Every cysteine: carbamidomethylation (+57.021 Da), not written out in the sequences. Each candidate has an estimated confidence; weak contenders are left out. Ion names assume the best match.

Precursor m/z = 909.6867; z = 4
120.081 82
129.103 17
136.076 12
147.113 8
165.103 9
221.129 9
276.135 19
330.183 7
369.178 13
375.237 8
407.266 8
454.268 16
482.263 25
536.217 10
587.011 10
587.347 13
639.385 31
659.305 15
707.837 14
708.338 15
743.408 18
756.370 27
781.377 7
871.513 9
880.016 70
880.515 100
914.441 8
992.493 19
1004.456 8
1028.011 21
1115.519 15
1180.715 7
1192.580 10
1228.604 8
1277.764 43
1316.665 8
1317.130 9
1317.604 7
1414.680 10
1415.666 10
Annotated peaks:
| m/z | ion |
|---|---|
| 120.081 | F immonium |
| 1028.011 | y_18++ |
| 992.493 | y_17++ |
| 276.135 | b_2 |
| 129.103 | y_1-H2O |
| 536.217 | b_4 |
| 1192.580 | y_21++ |
| 1004.456 | b_9 |
| 407.266 | y_3 |
| 914.441 | y_15++ |
| 147.113 | y_1 |
Match: FQMEPNTGVTFDDVAGVDEAKQDFMEVVEFLK (very likely, 90%)
Modified residues: none
Precursor error: +9.1 ppm
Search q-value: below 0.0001

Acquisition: Species of origin: Arabidopsis thaliana. Enzyme used for proteolysis: trypsin. The peptide ions were fragmented by HCD; the mass spectrometer was Orbitrap Exploris 240.